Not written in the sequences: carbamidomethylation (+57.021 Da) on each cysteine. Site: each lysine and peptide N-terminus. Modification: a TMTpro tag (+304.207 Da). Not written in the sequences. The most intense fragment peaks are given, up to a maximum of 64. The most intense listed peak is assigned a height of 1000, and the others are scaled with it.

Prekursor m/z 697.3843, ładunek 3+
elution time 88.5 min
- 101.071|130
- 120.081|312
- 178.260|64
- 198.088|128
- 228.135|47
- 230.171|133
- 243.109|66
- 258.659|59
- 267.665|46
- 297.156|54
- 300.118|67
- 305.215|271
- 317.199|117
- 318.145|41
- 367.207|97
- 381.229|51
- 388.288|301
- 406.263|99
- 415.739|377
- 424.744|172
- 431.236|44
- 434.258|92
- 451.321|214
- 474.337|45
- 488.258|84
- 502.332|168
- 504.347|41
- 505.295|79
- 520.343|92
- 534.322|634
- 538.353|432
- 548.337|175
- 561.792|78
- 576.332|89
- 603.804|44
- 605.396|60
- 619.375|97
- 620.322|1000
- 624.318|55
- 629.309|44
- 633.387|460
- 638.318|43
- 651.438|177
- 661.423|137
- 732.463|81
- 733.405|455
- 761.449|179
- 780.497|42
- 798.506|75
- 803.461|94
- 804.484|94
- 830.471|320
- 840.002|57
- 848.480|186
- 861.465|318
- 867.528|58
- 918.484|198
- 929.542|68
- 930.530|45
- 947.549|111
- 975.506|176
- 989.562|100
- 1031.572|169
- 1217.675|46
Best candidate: AGTVQSTNDSSSLSK
Certainty: 90%
Also possible: nothing close
Molecular formula: C74[13C]14H150N20[15N]4O33; Calculated mass: 2089.1148 Da; Mass error: +7.8 ppm; Explained intensity: 32%; Backbone bonds with an ion: 7 of 14; Organism: Mus musculus
Marked peaks:
* 101.071 = immonium Q
* 305.215 = tag ion
* 451.321 = y_1
* 520.343 = y_2-18
* 534.322 = b_3
* 538.353 = y_2
* 605.396 = a_4
* 633.387 = b_4
* 651.438 = y_3
* 761.449 = b_5
* 830.471 = b_6-18
* 848.480 = b_6

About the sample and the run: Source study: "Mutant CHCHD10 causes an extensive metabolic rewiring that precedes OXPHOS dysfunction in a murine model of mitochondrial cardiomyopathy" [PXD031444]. Sample from Mus musculus. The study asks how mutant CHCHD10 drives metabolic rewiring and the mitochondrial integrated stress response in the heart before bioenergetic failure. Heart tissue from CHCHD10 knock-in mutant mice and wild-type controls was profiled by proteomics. Sample details: material: heart. Proteins were cut into peptides with trypsin. Run on Orbitrap Fusion Lumos, fragmented with HCD.